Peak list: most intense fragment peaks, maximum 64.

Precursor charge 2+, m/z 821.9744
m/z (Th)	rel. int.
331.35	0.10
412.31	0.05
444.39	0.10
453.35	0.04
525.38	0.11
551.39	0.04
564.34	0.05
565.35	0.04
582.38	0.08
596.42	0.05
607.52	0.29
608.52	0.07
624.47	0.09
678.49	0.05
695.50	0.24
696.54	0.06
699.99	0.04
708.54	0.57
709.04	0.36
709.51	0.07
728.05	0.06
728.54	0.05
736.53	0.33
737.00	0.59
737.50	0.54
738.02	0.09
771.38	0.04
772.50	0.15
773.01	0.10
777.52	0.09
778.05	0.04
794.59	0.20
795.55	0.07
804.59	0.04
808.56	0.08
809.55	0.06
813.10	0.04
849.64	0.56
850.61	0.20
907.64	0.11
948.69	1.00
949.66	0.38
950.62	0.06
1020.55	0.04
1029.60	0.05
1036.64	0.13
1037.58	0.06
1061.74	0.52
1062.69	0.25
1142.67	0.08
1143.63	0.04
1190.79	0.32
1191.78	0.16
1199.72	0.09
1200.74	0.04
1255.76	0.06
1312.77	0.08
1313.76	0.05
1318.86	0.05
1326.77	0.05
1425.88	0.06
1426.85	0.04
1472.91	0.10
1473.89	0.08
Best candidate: VAGPQEIVLEYLLAK (secure)
Mods: none
Chemical formula: C77H127N17O22
Calculated monoisotopic mass: 1641.9342 Da
Share of listed intensity explained: 77%
Bonds covered: 13 of 14
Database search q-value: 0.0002
Measured neutral mass: 1641.934 Da
Peak identities: y3 (331.35); y4 (444.39); b5 (453.35); b6-H2O (564.34); b6 (582.38); y5 (607.52); y5 isotope (608.52); b7-NH3 (678.49); b7 (695.50); b7 isotope (696.54); y12 2+ (708.54); y13-H2O 2+ (728.05); y6 (736.53); y13 2+ (737.00); y14 2+ (772.50); b8-NH3 (777.52); b8 (794.59); b8 isotope (795.55); precursor-H2O 2+ (813.10); y7 (849.64); y7 isotope (850.61); b9 (907.64); y8 (948.69); y8 isotope (949.66); b10 (1036.64); b10 isotope (1037.58); y9 (1061.74); y9 isotope (1062.69); y10 (1190.79); y10 isotope (1191.78); b11 (1199.72); b11 isotope (1200.74); b12 (1312.77); b12 isotope (1313.76); y11 (1318.86); b13 (1425.88); b13 isotope (1426.85); y13 (1472.91); y13 isotope (1473.89)

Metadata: Species listed for the study: Bifidobacterium longum subsp. infantis and Bifidobacterium longum subsp. infantis ATCC 15697 = JCM 1222 = DSM 20088. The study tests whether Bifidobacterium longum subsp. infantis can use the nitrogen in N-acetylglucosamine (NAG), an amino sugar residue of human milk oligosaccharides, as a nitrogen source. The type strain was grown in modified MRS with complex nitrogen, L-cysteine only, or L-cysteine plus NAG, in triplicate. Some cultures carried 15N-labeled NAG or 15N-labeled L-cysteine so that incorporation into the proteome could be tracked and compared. Recorded for this sample: strain: ATCC 15697 (UMA 272); material: cells; medium: modified MRS with L-cysteine 0.03% only; time: mid-exponential phase. Enzyme used for proteolysis: trypsin. The data come from Orbitrap Fusion. Fragments were measured at unit resolution, so match them within 0.5 m/z.